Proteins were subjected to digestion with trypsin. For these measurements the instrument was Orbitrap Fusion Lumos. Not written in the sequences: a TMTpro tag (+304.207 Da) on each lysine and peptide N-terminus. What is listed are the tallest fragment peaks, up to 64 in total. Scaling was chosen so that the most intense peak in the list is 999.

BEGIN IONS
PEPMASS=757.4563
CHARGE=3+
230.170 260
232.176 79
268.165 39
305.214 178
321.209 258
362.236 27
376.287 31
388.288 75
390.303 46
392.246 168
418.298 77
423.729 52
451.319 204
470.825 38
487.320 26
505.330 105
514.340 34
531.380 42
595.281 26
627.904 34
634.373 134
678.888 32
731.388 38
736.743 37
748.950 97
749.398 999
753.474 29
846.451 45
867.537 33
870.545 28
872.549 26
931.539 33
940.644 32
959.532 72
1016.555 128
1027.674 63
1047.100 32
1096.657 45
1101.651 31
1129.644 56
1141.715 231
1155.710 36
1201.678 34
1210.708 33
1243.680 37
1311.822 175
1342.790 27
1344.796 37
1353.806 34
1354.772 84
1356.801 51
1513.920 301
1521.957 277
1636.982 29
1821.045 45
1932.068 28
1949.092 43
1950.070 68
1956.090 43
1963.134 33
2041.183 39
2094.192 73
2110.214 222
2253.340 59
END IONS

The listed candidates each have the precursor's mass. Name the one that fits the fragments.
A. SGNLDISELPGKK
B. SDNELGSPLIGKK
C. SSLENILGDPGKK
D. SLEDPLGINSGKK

D. b and y ions matched: 4 for A, 4 for B, 4 for C and 19 for D.

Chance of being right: 0.99
Fragment annotation:
268.17	internal-PLG
305.21	intact tag
392.25	b1
451.32	y1
470.83	y3++
487.32	b2-H2O
505.33	b2
514.34	y4++
627.90	y6++
634.37	b3
731.39	b4-H2O
749.40	b4
846.45	b5
931.54	y12-NH3++
940.64	y3
959.53	b6
1016.56	b7
1027.67	y4
1101.65	a8
1129.64	b8
1141.72	y5
1243.68	b9
1311.82	y7
1521.96	y9
1636.98	y10